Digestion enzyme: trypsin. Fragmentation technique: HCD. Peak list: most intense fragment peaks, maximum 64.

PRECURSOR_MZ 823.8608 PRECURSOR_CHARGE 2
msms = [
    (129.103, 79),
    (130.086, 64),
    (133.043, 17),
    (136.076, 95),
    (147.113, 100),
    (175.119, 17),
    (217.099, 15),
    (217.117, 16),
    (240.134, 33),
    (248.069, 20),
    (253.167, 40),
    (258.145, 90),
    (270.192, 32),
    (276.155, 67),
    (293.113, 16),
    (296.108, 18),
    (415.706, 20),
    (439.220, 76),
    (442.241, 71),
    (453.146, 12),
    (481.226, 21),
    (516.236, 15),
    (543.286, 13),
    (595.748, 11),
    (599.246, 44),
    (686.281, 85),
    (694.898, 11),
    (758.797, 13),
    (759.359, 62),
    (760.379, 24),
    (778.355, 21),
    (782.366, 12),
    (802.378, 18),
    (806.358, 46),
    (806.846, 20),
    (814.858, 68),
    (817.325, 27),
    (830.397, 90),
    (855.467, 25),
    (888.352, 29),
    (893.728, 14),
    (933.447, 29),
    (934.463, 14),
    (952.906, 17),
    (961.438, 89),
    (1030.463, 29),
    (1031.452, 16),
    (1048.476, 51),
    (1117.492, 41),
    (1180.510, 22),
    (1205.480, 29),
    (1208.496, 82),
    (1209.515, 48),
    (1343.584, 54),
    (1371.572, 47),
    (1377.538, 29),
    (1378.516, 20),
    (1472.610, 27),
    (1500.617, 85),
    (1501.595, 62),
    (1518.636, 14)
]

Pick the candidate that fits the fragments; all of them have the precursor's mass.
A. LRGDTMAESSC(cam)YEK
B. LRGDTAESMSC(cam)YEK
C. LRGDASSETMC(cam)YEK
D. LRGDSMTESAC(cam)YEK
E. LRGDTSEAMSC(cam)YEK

Which one? E, LRGDTSEAMSC(cam)YEK. The b and y ion matches total 16 for A, 19 for B, 13 for C, 13 for D and 21 for E.

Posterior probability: 99%
Peak identities:
y1-H2O: 129.103
y1-NH3: 130.086
Imm-C(cam): 133.043
Imm-Y: 136.076
y1: 147.113
int(SC(cam)): 248.069
b2-NH3: 253.167
y2-H2O: 258.145
b2: 270.192
y2: 276.155
int(YE): 293.113
b8++: 415.706
y3: 439.220
b4: 442.241
int(C(cam)YE): 453.146
b9++: 481.226
b10-NH3++: 516.236
b5: 543.286
b11-H2O++: 595.748
y4: 599.246
y5: 686.281
y13-NH3++: 758.797
b7: 759.359
prec-H2O++: 814.858
y6: 817.325
b8: 830.397
y7: 888.352
a9: 933.447
b9: 961.438
b10-H2O: 1030.463
b10-NH3: 1031.452
b10: 1048.476
a11: 1180.510
y10: 1205.480
b11: 1208.496
b12: 1371.572
y12: 1377.538
a13: 1472.610
b13: 1500.617